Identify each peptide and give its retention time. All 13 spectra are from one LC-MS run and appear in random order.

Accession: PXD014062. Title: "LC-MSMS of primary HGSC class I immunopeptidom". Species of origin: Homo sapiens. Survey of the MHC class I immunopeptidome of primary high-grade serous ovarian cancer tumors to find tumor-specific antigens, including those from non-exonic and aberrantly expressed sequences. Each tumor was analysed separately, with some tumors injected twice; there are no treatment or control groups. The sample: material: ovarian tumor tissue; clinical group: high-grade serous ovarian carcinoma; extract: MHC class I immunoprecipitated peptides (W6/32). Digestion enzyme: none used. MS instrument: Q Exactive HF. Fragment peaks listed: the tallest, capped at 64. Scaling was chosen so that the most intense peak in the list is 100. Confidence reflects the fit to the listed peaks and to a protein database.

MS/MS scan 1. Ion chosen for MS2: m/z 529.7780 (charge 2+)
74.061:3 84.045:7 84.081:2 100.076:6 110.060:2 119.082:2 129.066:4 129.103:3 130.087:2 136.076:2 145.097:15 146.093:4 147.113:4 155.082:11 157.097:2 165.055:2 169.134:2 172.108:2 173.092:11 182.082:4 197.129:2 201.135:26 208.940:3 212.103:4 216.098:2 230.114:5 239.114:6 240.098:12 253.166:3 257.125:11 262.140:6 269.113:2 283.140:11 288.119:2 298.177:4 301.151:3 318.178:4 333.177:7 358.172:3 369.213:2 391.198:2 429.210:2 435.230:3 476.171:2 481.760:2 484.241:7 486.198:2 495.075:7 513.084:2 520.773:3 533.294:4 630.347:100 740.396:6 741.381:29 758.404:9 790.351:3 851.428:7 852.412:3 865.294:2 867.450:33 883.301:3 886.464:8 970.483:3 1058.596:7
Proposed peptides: {"ATQQPVTADK": "very high"}
Fragment matches: 74.061 (imm T) | 84.045 (imm Q-NH3) | 84.081 (imm K-NH3) | 129.103 (y1-H2O) | 130.087 (y1-NH3) | 145.097 (a2) | 147.113 (y1) | 155.082 (b2-H2O) | 169.134 (PV-CO internal) | 173.092 (b2) | 197.129 (PV internal) | 212.103 (TQ-H2O internal) | 230.114 (TQ internal) | 257.125 (QQ internal) | 262.140 (y2) | 283.140 (b3-H2O) | 288.119 (TAD internal) | 298.177 (PVT internal) | 301.151 (b3) | 333.177 (y3) | 358.172 (TQQ internal) | 369.213 (PVTA internal) | 429.210 (b4) | 484.241 (PVTAD internal) | 520.773 (p-H2O++) | 533.294 (y5) | 630.347 (y6) | 740.396 (y7-H2O) | 741.381 (y7-NH3) | 758.404 (y7) | 886.464 (y8) | 970.483 (y9-NH3)
Eluted at 14.2 min

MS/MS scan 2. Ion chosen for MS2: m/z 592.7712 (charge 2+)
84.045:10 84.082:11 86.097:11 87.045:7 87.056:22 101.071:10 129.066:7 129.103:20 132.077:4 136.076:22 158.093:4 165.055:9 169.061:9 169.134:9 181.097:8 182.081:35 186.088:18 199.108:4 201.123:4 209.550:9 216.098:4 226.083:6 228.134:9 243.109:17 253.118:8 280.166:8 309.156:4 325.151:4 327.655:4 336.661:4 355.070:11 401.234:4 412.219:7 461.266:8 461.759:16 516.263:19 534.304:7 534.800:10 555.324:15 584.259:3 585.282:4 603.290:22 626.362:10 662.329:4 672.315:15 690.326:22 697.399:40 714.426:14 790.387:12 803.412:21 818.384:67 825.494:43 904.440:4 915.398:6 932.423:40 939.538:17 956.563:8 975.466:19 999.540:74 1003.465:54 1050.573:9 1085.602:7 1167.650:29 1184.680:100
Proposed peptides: {"RIMDSSQNAY": "very high"}
Fragment matches: 84.045 (imm Q-NH3) | 86.097 (imm L/I) | 87.056 (imm N) | 101.071 (imm Q) | 136.076 (imm Y) | 182.081 (y1) | 253.118 (y2) | 336.661 (b6-H2O++) | 401.234 (b3) | 516.263 (b4) | 584.259 (p-NH3++) | 585.282 (b5-H2O) | 603.290 (b5) | 662.329 (a6) | 672.315 (b6-H2O) | 690.326 (b6) | 790.387 (a7) | 818.384 (b7) | 915.398 (b8-NH3) | 932.423 (b8) | 975.466 (a9) | 1003.465 (b9)
Eluted at 34.1 min

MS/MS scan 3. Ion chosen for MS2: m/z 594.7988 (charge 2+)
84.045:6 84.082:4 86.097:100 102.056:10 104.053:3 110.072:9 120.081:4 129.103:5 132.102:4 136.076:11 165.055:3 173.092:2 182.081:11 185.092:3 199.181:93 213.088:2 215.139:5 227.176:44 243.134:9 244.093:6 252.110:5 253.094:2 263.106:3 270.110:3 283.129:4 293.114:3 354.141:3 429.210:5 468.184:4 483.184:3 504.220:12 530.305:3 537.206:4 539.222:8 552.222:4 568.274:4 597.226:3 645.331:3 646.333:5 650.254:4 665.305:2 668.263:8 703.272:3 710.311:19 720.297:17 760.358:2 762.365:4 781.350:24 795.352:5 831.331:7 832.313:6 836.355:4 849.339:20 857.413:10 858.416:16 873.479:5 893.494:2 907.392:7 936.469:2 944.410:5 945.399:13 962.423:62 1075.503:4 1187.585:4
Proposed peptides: {"IIIETDHNAY": "very high"}
Fragment matches: 84.045 (imm E-H2O) | 86.097 (imm L/I) | 102.056 (imm E) | 110.072 (imm H) | 136.076 (imm Y) | 182.081 (y1) | 199.181 (a2) | 215.139 (IE-CO internal) | 227.176 (b2) | 243.134 (IE internal) | 252.110 (HN internal) | 253.094 (DH internal) | 354.141 (TDH internal) | 468.184 (TDHN internal) | 483.184 (ETDH internal) | 504.220 (y4) | 703.272 (y6-NH3) | 720.297 (y6) | 831.331 (y7-H2O) | 832.313 (y7-NH3) | 849.339 (y7) | 944.410 (y8-H2O) | 945.399 (y8-NH3) | 962.423 (y8) | 1075.503 (y9)
Eluted at 52.6 min

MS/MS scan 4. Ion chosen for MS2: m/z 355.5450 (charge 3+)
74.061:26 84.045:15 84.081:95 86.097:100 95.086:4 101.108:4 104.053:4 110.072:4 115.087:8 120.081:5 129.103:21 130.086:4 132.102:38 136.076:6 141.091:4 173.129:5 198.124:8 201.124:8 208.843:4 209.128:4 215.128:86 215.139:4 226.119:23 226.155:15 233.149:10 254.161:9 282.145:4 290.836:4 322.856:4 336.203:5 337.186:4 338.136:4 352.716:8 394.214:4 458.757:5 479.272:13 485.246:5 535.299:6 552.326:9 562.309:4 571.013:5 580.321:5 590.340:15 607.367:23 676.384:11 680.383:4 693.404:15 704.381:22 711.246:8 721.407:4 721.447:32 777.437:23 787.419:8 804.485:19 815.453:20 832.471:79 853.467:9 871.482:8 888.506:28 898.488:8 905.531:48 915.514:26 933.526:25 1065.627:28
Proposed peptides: {"KPQPRPQTL": "very high"}
Fragment matches: 74.061 (imm T) | 84.045 (imm Q-NH3) | 84.081 (imm K-NH3) | 86.097 (imm L/I) | 101.108 (a1) | 132.102 (y1) | 209.128 (b2-NH3) | 215.139 (y2-H2O) | 226.155 (b2) | 233.149 (y2) | 336.203 (b3-H2O) | 337.186 (b3-NH3) | 352.716 (b6++) | 458.757 (b8-NH3++) | 479.272 (PQPR internal) | 580.321 (PRPQT internal) | 590.340 (b5-NH3) | 607.367 (b5) | 693.404 (y6-H2O) | 704.381 (PQPRPQ internal) | 804.485 (a7) | 815.453 (b7-NH3) | 832.471 (b7) | 905.531 (a8) | 915.514 (b8-H2O) | 933.526 (b8)
Eluted at 24.1 min

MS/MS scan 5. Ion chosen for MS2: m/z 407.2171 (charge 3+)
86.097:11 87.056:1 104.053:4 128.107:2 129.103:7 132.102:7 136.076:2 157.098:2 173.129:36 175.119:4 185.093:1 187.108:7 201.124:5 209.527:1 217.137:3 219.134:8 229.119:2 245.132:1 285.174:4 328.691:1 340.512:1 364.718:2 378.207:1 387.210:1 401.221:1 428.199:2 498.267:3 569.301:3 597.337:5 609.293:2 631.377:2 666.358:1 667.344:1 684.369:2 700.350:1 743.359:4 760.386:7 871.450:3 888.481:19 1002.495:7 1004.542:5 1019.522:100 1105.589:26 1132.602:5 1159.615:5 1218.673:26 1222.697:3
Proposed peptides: {"SIMKWNRER": "very high"}
Fragment matches: 86.097 (imm L/I) | 87.056 (imm N) | 104.053 (imm M) | 173.129 (a2) | 175.119 (y1) | 201.124 (b2) | 217.137 (IM-CO internal) | 245.132 (IM internal) | 340.512 (y7+++) | 378.207 (y8+++) | 743.359 (b6-NH3) | 760.386 (b6) | 871.450 (y6-NH3) | 888.481 (y6) | 1002.495 (y7-NH3) | 1019.522 (y7) | 1132.602 (y8)
Eluted at 36.6 min

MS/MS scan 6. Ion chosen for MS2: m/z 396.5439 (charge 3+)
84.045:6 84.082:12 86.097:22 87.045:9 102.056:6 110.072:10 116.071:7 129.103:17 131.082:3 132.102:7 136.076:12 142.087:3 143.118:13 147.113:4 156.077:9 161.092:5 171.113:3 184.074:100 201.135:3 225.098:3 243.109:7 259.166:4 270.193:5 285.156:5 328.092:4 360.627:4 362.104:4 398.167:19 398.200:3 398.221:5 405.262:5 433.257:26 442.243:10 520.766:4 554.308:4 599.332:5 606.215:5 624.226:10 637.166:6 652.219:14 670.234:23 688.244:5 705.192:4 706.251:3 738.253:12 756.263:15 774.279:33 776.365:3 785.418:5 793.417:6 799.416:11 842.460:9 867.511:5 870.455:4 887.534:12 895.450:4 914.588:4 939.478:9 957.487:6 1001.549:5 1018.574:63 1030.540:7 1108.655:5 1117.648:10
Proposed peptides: {"RLYPSEAKSH": "very high"}
Fragment matches: 84.045 (imm E-H2O) | 84.082 (imm K-NH3) | 86.097 (imm L/I) | 102.056 (imm E) | 110.072 (imm H) | 136.076 (imm Y) | 156.077 (y1) | 225.098 (y2-H2O) | 243.109 (y2) | 270.193 (b2) | 405.262 (a3) | 433.257 (b3) | 442.243 (y4) | 599.332 (b5-H2O) | 799.416 (b7-H2O)
Eluted at 17.8 min

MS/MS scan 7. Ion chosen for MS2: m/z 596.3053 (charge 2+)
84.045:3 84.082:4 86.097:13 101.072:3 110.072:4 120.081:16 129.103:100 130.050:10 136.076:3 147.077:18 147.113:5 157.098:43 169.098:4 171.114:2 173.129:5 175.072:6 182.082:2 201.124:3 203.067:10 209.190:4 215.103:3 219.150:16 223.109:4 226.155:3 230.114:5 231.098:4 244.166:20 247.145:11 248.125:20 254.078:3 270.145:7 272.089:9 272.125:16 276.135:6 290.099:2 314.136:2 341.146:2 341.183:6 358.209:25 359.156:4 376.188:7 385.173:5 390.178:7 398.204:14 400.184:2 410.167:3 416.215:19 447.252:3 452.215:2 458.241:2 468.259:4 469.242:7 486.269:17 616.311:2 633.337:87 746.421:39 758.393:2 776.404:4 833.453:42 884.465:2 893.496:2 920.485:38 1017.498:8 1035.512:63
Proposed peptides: {"GVDSSIFQNPK": "very high"}
Fragment matches: 84.045 (imm Q-NH3) | 84.082 (imm K-NH3) | 86.097 (imm L/I) | 101.072 (imm Q) | 120.081 (imm F) | 129.103 (a2) | 147.077 (SS-CO internal) | 147.113 (y1) | 157.098 (b2) | 173.129 (SI-CO internal) | 175.072 (SS internal) | 201.124 (SI internal) | 203.067 (DS internal) | 215.103 (VD internal) | 226.155 (y2-H2O) | 244.166 (y2) | 272.089 (DSS-H2O internal) | 272.125 (b3) | 276.135 (FQ internal) | 290.099 (DSS internal) | 341.146 (b4-H2O) | 341.183 (y3-NH3) | 358.209 (y3) | 359.156 (b4) | 390.178 (FQN internal) | 468.259 (y4-H2O) | 469.242 (y4-NH3) | 486.269 (y4) | 616.311 (y5-NH3) | 633.337 (y5) | 746.421 (y6) | 833.453 (y7) | 920.485 (y8) | 1017.498 (y9-H2O) | 1035.512 (y9)
Eluted at 56.0 min

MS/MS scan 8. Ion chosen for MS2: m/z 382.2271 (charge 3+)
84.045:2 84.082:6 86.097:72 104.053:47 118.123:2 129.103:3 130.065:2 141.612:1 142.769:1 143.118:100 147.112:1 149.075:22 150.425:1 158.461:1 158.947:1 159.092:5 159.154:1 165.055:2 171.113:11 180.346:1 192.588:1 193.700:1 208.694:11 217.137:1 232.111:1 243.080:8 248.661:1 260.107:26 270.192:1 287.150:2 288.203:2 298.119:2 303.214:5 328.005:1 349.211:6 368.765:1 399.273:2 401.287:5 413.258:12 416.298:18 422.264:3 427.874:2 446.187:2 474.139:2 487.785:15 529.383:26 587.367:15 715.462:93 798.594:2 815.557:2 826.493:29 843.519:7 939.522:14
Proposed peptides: {"GLMQWIIRK": "very high"}
Fragment matches: 84.045 (imm Q-NH3) | 84.082 (imm K-NH3) | 86.097 (imm L/I) | 104.053 (imm M) | 129.103 (y1-H2O) | 143.118 (a2) | 147.112 (y1) | 159.092 (imm W) | 171.113 (b2) | 232.111 (MQ-CO internal) | 260.107 (MQ internal) | 270.192 (IR internal) | 303.214 (y2) | 399.273 (y3-NH3) | 413.258 (WII internal) | 416.298 (y3) | 422.264 (y6++) | 446.187 (MQW internal) | 487.785 (y7++) | 529.383 (y4) | 715.462 (y5) | 826.493 (y6-NH3) | 843.519 (y6)
Eluted at 92.0 min

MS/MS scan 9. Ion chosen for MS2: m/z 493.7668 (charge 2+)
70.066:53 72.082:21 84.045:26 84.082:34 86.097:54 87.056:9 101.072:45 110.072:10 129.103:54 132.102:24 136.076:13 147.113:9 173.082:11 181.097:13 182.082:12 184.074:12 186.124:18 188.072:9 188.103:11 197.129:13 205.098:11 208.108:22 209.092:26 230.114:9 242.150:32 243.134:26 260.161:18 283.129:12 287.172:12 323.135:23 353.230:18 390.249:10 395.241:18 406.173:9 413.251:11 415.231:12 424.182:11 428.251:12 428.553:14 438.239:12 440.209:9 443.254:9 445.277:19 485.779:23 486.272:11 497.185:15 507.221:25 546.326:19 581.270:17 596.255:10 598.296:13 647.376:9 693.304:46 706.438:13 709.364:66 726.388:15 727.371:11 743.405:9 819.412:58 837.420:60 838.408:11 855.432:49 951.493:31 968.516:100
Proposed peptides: {"QPNTTGKQL": "very high"}
Fragment matches: 70.066 (imm P) | 84.045 (imm Q-NH3) | 84.082 (imm K-NH3) | 86.097 (imm L/I) | 87.056 (imm N) | 101.072 (a1) | 132.102 (y1) | 186.124 (GK internal) | 208.108 (b2-H2O) | 209.092 (b2-NH3) | 242.150 (y2-H2O) | 243.134 (y2-NH3) | 260.161 (y2) | 287.172 (TGK internal) | 323.135 (b3-NH3) | 415.231 (TGKQ internal) | 424.182 (b4-NH3) | 428.251 (y4-NH3) | 445.277 (y4) | 546.326 (y5) | 581.270 (b6-H2O) | 647.376 (y6) | 709.364 (b7-H2O) | 727.371 (b7) | 743.405 (y7-H2O) | 837.420 (b8-H2O) | 838.408 (b8-NH3) | 855.432 (b8)
Eluted at 21.2 min

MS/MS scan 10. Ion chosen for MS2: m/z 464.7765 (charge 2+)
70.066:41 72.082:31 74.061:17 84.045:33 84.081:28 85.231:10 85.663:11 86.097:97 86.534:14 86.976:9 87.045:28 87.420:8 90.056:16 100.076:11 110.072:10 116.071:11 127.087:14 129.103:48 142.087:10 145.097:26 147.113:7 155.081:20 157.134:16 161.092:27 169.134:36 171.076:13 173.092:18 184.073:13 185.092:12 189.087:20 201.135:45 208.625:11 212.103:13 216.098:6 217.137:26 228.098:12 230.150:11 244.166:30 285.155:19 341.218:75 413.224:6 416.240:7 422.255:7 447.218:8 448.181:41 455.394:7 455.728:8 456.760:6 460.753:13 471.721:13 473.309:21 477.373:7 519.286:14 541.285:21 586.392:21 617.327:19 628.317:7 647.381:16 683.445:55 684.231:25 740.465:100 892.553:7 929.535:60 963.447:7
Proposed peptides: {"STGPITKPK": "very high"}
Fragment matches: 70.066 (imm P) | 74.061 (imm T) | 84.081 (imm K-NH3) | 86.097 (imm L/I) | 129.103 (y1-H2O) | 147.113 (y1) | 161.092 (a2) | 171.076 (b2-H2O) | 189.087 (b2) | 228.098 (b3-H2O) | 244.166 (y2) | 473.309 (y4) | 586.392 (y5) | 683.445 (y6) | 740.465 (y7)
Eluted at 16.0 min

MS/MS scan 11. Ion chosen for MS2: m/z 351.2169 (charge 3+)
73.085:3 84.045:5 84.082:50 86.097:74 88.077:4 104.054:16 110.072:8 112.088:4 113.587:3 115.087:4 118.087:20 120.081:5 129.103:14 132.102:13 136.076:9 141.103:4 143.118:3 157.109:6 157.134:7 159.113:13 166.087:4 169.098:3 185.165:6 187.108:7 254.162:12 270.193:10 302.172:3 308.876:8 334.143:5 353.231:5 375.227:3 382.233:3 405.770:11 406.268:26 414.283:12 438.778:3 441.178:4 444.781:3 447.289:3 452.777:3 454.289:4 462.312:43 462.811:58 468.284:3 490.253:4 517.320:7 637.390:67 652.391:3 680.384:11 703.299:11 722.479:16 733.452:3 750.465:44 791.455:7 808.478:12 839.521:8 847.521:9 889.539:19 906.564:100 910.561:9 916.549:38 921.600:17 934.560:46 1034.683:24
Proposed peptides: {"RPVQRLPSV": "very high"}
Fragment matches: 84.045 (imm Q-NH3) | 86.097 (imm L/I) | 112.088 (imm R-NH3) | 118.087 (y1) | 187.108 (y2-H2O) | 254.162 (b2) | 302.172 (y3) | 353.231 (b3) | 637.390 (b5) | 733.452 (b6-NH3) | 847.521 (b7) | 906.564 (a8) | 916.549 (b8-H2O) | 934.560 (b8)
Eluted at 44.7 min

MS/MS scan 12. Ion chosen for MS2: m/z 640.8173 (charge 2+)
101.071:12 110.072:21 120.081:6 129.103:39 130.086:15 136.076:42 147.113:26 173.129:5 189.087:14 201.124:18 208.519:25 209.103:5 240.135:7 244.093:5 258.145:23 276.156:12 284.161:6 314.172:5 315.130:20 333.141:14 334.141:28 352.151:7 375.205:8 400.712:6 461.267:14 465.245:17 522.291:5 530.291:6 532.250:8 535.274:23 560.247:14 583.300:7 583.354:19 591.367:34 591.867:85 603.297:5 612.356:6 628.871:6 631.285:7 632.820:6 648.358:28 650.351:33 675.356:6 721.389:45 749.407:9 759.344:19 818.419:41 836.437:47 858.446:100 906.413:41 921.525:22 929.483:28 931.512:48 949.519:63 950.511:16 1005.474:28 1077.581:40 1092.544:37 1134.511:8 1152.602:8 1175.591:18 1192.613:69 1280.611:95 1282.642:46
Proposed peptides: {"STYAHAGAFVEK": "very high"}
Fragment matches: 110.072 (imm H) | 120.081 (imm F) | 129.103 (y1-H2O) | 130.086 (y1-NH3) | 136.076 (imm Y) | 147.113 (y1) | 189.087 (b2) | 258.145 (y2-H2O) | 276.156 (y2) | 334.141 (b3-H2O) | 352.151 (b3) | 375.205 (GAFV internal) | 465.245 (y9++) | 522.291 (y4) | 532.250 (a5) | 560.247 (b5) | 631.285 (b6) | 650.351 (y6) | 721.389 (y7) | 759.344 (b8) | 858.446 (y8) | 906.413 (b9) | 929.483 (y9) | 1005.474 (b10) | 1092.544 (y10) | 1134.511 (b11) | 1175.591 (y11-H2O)
Looks chimeric with: SPRGHLTSLQDA, charge 2, m/z 641.33; its peaks: 333.141 (y3) | 535.274 (b5) | 648.358 (b6) | 749.407 (b7) | 836.437 (b8) | 949.519 (b9) | 1077.581 (b10) | 1192.613 (b11)
Eluted at 37.3 min

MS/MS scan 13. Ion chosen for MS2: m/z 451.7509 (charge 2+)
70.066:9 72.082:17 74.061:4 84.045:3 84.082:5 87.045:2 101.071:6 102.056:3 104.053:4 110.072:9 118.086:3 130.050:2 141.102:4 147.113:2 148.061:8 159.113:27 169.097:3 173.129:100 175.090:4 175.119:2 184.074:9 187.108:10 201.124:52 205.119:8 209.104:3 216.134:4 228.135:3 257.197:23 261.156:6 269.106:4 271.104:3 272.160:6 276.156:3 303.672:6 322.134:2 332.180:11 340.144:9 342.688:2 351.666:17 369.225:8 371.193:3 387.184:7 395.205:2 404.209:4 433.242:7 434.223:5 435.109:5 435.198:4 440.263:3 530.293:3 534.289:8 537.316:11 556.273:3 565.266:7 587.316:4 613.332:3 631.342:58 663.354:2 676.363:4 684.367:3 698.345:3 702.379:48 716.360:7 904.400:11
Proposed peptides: {"TVAPTTANK": "very high"}
Fragment matches: 70.066 (imm P) | 72.082 (imm V) | 74.061 (a1) | 84.082 (imm K-NH3) | 141.102 (AP-CO internal) | 147.113 (y1) | 169.097 (AP internal) | 173.129 (a2) | 201.124 (b2) | 261.156 (y2) | 272.160 (b3) | 342.688 (y7-H2O++) | 371.193 (APTT internal) | 433.242 (y4) | 534.289 (y5) | 613.332 (y6-H2O) | 631.342 (y6) | 684.367 (y7-H2O) | 702.379 (y7)
Eluted at 13.4 min